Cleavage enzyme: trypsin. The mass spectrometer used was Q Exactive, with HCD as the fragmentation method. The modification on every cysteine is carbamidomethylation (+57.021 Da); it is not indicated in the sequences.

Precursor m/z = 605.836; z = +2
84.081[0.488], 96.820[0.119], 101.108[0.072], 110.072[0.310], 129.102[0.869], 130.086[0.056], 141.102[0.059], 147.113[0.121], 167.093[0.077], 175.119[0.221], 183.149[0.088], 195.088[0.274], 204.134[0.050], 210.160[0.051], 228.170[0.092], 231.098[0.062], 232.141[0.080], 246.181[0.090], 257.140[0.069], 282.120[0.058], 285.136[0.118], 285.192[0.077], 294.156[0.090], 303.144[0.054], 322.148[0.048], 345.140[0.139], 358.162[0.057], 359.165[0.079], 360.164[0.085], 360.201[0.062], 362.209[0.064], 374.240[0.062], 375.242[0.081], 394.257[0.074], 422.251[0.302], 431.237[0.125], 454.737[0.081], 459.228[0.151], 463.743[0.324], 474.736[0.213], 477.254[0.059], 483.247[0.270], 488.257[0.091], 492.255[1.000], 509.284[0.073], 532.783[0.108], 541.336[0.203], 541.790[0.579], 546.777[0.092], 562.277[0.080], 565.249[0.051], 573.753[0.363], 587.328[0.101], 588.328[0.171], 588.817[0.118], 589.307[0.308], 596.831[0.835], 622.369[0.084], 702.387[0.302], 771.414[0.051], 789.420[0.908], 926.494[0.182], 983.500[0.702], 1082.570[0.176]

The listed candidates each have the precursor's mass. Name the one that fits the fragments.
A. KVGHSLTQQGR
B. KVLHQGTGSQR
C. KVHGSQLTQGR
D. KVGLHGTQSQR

A
Matches (b and y ions) = 18 for A, 6 for B, 12 for C and 9 for D.

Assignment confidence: 0.99
Fragment matches:
imm(K-17) 84.081
a1 101.108
imm(H) 110.072
internal-GH-28 167.093
y1 175.119
internal-GH 195.088
b2-18 210.160
b2 228.170
y2 232.141
internal-GHS 282.120
b3 285.192
internal-VGH 294.156
y3 360.201
b7^2 362.209
a4 394.257
b4 422.251
y8-18^2 454.737
y8^2 463.743
y9-18^2 483.247
y4 488.257
y9^2 492.255
b5 509.284
y10-18^2 532.783
y10^2 541.790
y5 589.307
precursor-18^2 596.831
b6 622.369
y6 702.387
y7-18 771.414
y7 789.420
y9 983.500
y10 1082.570